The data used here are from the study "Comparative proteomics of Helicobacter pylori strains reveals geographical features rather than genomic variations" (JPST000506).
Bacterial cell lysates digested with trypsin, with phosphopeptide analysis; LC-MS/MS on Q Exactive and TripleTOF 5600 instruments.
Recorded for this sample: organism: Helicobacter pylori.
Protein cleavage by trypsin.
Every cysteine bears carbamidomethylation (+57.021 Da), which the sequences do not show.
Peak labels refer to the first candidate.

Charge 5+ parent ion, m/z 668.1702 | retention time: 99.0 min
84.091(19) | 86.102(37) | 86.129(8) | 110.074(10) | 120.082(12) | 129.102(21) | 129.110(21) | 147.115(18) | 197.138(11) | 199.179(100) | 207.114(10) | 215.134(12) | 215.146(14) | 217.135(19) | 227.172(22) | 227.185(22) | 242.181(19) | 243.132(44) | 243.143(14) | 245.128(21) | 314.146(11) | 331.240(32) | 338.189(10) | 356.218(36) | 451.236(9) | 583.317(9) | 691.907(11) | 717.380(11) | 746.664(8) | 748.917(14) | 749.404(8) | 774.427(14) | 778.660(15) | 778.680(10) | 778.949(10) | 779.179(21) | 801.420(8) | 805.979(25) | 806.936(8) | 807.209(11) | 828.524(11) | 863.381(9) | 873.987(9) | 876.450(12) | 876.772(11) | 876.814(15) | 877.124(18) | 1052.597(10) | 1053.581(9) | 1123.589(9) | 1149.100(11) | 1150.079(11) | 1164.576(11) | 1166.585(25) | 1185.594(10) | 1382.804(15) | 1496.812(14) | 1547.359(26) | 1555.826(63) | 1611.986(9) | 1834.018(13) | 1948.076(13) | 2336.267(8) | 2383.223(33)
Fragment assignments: 147.115 is y1 +K | 331.240 is y3 +AL | 828.524 is y7 | 1382.804 is y12 | 691.907 is y12++ | 1496.812 is y13 +N | 748.917 is y13++ | 873.987 is y15++ +HL | 1834.018 is y16 +S | 2383.223 is y21 | 876.450 is y23+++ +PF | 1555.826 is y27++ | 227.172 is b2 +LL | 356.218 is b3 +E | 129.102 is y1-H2O | 1547.359 is y27-NH3++ | 199.179 is a2 | 110.074 is imm H | 120.082 is imm F
Peptide: LLELLKPFSFSDLSHLNPTQLDRLLDALK [probable]
Elemental formula: C154H250N38O44
Calculated mass: 3335.8493 Da
Error: -10.4 ppm
Intensity explained: 43%
Bonds covered: 11 of 28
Organism: Helicobacter pylori
Neutral mass: 3335.815 Da
Order taken from the database: L4-K6, P7-F8, S9-L13, H15-L16, P18-D22, R23-D26, A27-L28